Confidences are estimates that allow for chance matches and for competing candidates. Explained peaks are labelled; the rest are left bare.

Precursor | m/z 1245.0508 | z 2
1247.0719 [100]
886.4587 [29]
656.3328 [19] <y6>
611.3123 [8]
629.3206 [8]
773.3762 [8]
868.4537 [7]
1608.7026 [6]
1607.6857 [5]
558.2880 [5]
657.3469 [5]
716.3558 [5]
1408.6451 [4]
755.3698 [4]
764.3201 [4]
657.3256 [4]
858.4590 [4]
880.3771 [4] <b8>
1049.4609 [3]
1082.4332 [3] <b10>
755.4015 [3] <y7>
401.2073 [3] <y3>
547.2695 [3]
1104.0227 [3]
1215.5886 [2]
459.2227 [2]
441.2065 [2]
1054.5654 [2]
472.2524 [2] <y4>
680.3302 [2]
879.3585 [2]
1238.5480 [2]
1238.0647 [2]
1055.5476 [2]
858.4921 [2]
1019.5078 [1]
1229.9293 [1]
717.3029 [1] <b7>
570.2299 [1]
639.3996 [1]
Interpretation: ADIESSNYMAPYDNYVPSAPER [good]
Modified residues: none | Formula: C108H157N27O39S | Explained intensity: 13% | Backbone bonds with an ion: 7 of 21 | Protein: Platelet-derived growth factor receptor beta (PDGFRB, P09619) | Position in protein: 764-785 | Taxon: Homo sapiens | Residues whose order the peaks leave open: A1-N7, M9-A10, P11-Y15, P17-S18, P20-R22

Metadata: This one is from Homo sapiens. Sample conditions: material: esophagogastric junction tissue. Protease for the digest: trypsin. Run on autoflex.